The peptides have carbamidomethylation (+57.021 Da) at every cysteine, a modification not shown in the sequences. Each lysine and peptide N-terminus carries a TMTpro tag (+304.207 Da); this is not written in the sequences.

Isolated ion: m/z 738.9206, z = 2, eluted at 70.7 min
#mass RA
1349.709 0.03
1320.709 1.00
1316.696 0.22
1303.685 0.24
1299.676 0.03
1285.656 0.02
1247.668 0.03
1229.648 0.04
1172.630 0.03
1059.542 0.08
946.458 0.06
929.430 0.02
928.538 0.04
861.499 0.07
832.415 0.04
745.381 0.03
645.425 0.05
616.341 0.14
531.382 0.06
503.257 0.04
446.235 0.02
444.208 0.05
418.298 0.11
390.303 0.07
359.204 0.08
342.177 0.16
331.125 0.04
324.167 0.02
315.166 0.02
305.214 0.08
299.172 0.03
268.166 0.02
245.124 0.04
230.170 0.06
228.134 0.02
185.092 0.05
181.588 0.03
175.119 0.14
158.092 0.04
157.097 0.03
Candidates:
  LINSELGSPSR, probability 0.99
Theoretical neutral mass: 1475.8268 Da; Error: -0.1 ppm; Bonds covered: 9 of 10; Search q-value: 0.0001; Protein match: Heparan-alpha-glucosaminide N-acetyltransferase (Hgsnat, Q3UDW8); Residues: 231-241; Neutral mass: 1475.827 Da
What each peak is: y1 (175.12) | y3 (359.20) | y4 (446.24) | y5 (503.26) | y6 (616.34) | y7 (745.38) | y8 (832.42) | y9 (946.46) | y10 (1059.54) | b1 (418.30) | b2 (531.38) | b3 (645.43) | b5 (861.50) | y1-NH3 (158.09) | y2-NH3 (245.12) | y3-NH3 (342.18) | y9-NH3 (929.43) | a1 (390.30) | internal-INS (315.17) | internal-NSE (331.13) | internal-INSE (444.21) | whole tag (305.21)

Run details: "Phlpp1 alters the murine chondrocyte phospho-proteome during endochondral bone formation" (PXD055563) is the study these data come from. Taxonomy: Mus musculus. Sample conditions: material: chondrocytes; extract: total protein (unenriched); fraction: 07. For digestion, trypsin was used. The mass spectrometer was Orbitrap Fusion Lumos.